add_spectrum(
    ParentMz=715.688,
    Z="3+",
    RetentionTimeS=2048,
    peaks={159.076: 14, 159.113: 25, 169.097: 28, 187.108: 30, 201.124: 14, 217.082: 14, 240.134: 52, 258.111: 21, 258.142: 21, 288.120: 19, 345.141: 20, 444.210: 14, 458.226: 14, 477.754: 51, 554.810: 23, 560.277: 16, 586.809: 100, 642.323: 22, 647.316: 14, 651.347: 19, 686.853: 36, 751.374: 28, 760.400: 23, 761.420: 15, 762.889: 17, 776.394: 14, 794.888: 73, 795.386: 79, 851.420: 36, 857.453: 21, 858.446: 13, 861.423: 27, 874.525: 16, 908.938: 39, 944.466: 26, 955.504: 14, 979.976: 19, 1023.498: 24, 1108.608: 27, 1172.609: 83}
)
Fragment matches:
861.423 y7
1172.609 y10
586.809 y10 2+
686.853 y12 2+
751.374 y13 2+
794.888 y14 2+
851.420 y15 2+
908.938 y16 2+
944.466 y17 2+
979.976 y18 2+
1023.498 y19 2+
187.108 b2
258.142 b3
444.210 b5
1108.608 y10-CH4SO
554.810 y10-CH4SO 2+
642.323 y11-H2O 2+
762.889 y14-CH4SO 2+
169.097 b2-H2O
240.134 b3-H2O
159.113 a2
159.076 SA internal
201.124 LS internal
217.082 SE internal
258.111 AAD internal
288.120 SEA internal
345.141 SAAD internal
795.386 y14 2+ M+1
Putative peptide: VSAADLSEAEPTLTHM(ox)SITR - 0.99
Modified residues: oxidation on M16
Formula: C89H149N25O34S
Monoisotopic mass: 2144.0419 Da
Share of listed intensity explained: 80%
Neutral mass: 2144.042 Da

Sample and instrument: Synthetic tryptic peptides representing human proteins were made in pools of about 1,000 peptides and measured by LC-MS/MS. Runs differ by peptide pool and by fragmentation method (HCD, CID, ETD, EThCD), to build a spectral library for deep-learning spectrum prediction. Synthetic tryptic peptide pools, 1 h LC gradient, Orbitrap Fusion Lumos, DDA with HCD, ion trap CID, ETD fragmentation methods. Conditions of this sample: run type: standard; material: synthetic tryptic peptide pool. Ions fragmented via HCD. These are synthetic peptides, not a digest.